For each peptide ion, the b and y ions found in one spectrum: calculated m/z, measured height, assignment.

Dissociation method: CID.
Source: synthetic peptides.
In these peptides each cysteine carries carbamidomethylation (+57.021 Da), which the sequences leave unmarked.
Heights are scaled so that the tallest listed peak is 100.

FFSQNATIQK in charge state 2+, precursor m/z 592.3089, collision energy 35
<pre>
- peak_mz:275.171 intensity:7 ann:y2
- peak_mz:295.144 intensity:21 ann:b2
- peak_mz:382.176 intensity:6 ann:b3
- peak_mz:388.255 intensity:11 ann:y3
- peak_mz:401.725 intensity:1 ann:y7²⁺
- peak_mz:445.241 intensity:13 ann:y8²⁺
- peak_mz:489.303 intensity:24 ann:y4
- peak_mz:510.235 intensity:8 ann:b4
- peak_mz:518.775 intensity:13 ann:y9²⁺
- peak_mz:560.340 intensity:36 ann:y5
- peak_mz:624.278 intensity:4 ann:b5
- peak_mz:674.383 intensity:18 ann:y6
- peak_mz:695.315 intensity:7 ann:b6
- peak_mz:796.362 intensity:4 ann:b7
- peak_mz:802.442 intensity:11 ann:y7
- peak_mz:889.474 intensity:100 ann:y8
- peak_mz:909.446 intensity:8 ann:b8
- peak_mz:1036.542 intensity:11 ann:y9
- peak_mz:1037.505 intensity:15 ann:b9
</pre>

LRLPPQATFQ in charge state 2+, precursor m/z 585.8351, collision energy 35
<pre>
- peak_mz:270.192 intensity:18 ann:b2
- peak_mz:294.145 intensity:24 ann:y2
- peak_mz:353.224 intensity:10 ann:b6²⁺
- peak_mz:383.277 intensity:25 ann:b3
- peak_mz:388.742 intensity:2 ann:b7²⁺
- peak_mz:395.193 intensity:7 ann:y3
- peak_mz:439.266 intensity:11 ann:b8²⁺
- peak_mz:466.230 intensity:11 ann:y4
- peak_mz:480.329 intensity:7 ann:b4
- peak_mz:512.801 intensity:25 ann:b9²⁺
- peak_mz:529.293 intensity:13 ann:y9²⁺
- peak_mz:577.382 intensity:100 ann:b5
- peak_mz:691.341 intensity:7 ann:y6
- peak_mz:705.441 intensity:16 ann:b6
- peak_mz:776.478 intensity:18 ann:b7
- peak_mz:788.394 intensity:20 ann:y7
- peak_mz:877.525 intensity:27 ann:b8
- peak_mz:901.478 intensity:28 ann:y8
- peak_mz:1024.594 intensity:29 ann:b9
</pre>

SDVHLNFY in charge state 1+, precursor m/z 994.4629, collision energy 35
<pre>
- peak_mz:439.194 intensity:15 ann:b4
- peak_mz:552.278 intensity:35 ann:b5
- peak_mz:556.277 intensity:3 ann:y4
- peak_mz:666.321 intensity:31 ann:b6
- peak_mz:693.336 intensity:15 ann:y5
- peak_mz:792.404 intensity:56 ann:y6
- peak_mz:813.389 intensity:100 ann:b7
</pre>

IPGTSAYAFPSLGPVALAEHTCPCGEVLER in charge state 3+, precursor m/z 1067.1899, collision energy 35
<pre>
- peak_mz:516.314 intensity:2 ann:y4
- peak_mz:527.282 intensity:1 ann:b6
- peak_mz:679.303 intensity:3 ann:y11²⁺
- peak_mz:690.346 intensity:3 ann:b7
- peak_mz:743.824 intensity:3 ann:y12²⁺
- peak_mz:761.383 intensity:5 ann:b8
- peak_mz:779.343 intensity:2 ann:y13²⁺
- peak_mz:862.409 intensity:2 ann:y7
- peak_mz:871.403 intensity:2 ann:y15²⁺
- peak_mz:908.451 intensity:14 ann:b9
- peak_mz:959.461 intensity:12 ann:y8
- peak_mz:969.464 intensity:6 ann:y17²⁺
- peak_mz:990.515 intensity:3 ann:b20²⁺
- peak_mz:997.975 intensity:14 ann:y18²⁺
- peak_mz:1005.504 intensity:1 ann:b10
- peak_mz:1041.039 intensity:6 ann:b21²⁺
- peak_mz:1054.517 intensity:1 ann:y19²⁺
- peak_mz:1098.033 intensity:6 ann:y20²⁺
- peak_mz:1119.492 intensity:11 ann:y9
- peak_mz:1121.054 intensity:6 ann:b22²⁺
- peak_mz:1146.559 intensity:100 ann:y21²⁺
- peak_mz:1205.620 intensity:3 ann:b12
- peak_mz:1220.540 intensity:52 ann:y10
- peak_mz:1255.612 intensity:40 ann:y23²⁺
- peak_mz:1262.642 intensity:3 ann:b13
- peak_mz:1337.144 intensity:29 ann:y24²⁺
- peak_mz:1342.628 intensity:2 ann:b26²⁺
- peak_mz:1357.599 intensity:7 ann:y11
- peak_mz:1359.694 intensity:1 ann:b14
- peak_mz:1372.662 intensity:11 ann:y25²⁺
- peak_mz:1392.162 intensity:1 ann:b27²⁺
- peak_mz:1416.178 intensity:13 ann:y26²⁺
- peak_mz:1466.702 intensity:3 ann:y27²⁺
- peak_mz:1486.641 intensity:6 ann:y12
- peak_mz:1495.213 intensity:3 ann:y28²⁺
- peak_mz:1513.225 intensity:3 ann:b29²⁺
- peak_mz:1557.678 intensity:4 ann:y13
- peak_mz:1670.762 intensity:1 ann:y14
- peak_mz:1842.964 intensity:1 ann:b19
</pre>

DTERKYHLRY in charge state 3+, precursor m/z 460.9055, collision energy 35
<pre>
- peak_mz:217.082 intensity:8 ann:b2
- peak_mz:294.666 intensity:58 ann:y4²⁺
- peak_mz:338.182 intensity:8 ann:y2
- peak_mz:346.124 intensity:46 ann:b3
- peak_mz:376.198 intensity:50 ann:y5²⁺
- peak_mz:397.196 intensity:35 ann:b6²⁺
- peak_mz:440.245 intensity:15 ann:y6²⁺
- peak_mz:451.266 intensity:100 ann:y3
- peak_mz:465.725 intensity:15 ann:b7²⁺
- peak_mz:502.226 intensity:8 ann:b4
- peak_mz:518.296 intensity:62 ann:y7²⁺
- peak_mz:522.267 intensity:8 ann:b8²⁺
- peak_mz:582.817 intensity:81 ann:y8²⁺
- peak_mz:588.325 intensity:73 ann:y4
- peak_mz:600.318 intensity:19 ann:b9²⁺
- peak_mz:630.321 intensity:31 ann:b5
- peak_mz:751.389 intensity:12 ann:y5
- peak_mz:793.384 intensity:4 ann:b6
</pre>